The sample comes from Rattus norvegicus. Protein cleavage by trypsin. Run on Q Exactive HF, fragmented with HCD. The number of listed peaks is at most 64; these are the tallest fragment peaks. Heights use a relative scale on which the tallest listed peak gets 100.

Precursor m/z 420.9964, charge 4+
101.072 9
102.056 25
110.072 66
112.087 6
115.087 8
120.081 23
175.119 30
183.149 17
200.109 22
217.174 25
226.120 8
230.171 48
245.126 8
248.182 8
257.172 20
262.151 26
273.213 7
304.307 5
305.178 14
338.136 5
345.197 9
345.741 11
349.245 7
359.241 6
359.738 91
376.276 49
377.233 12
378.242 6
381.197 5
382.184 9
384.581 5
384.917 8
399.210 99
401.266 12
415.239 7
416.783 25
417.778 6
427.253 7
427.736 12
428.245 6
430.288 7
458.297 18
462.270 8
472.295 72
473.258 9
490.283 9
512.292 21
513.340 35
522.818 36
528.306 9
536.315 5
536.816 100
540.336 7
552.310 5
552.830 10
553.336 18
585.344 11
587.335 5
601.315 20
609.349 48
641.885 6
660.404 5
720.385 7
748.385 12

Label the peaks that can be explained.
175.119 y1 +R, 262.151 y2 +S, 399.210 y3 +H, 200.109 y3++, 512.292 y4 +I, 609.349 y5 +P, 305.178 y5++, 359.738 b2++ +(+229.16)-MK(+229.16), 472.295 b4++ +PQ, 536.816 b5++ +E, 585.344 b6++ +P, 641.885 b7++ +I, 245.126 y2-NH3, 381.197 y3-H2O, 382.184 y3-NH3, 720.385 y6-H2O, 528.306 b5-NH3++, 226.120 internal PQ, 101.072 imm. Q, 102.056 imm. E, 110.072 imm. H, 112.087 imm. R-NH3, 230.171 cleaved tag

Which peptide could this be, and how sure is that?
1. (+229.16)-MK(+229.16)PQEPIHSR 99%

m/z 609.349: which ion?
At m/z 609.349: y5, corresponding to the last 5 residues (PIHSR), charge 1+.

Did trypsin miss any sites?
The peptide contains none.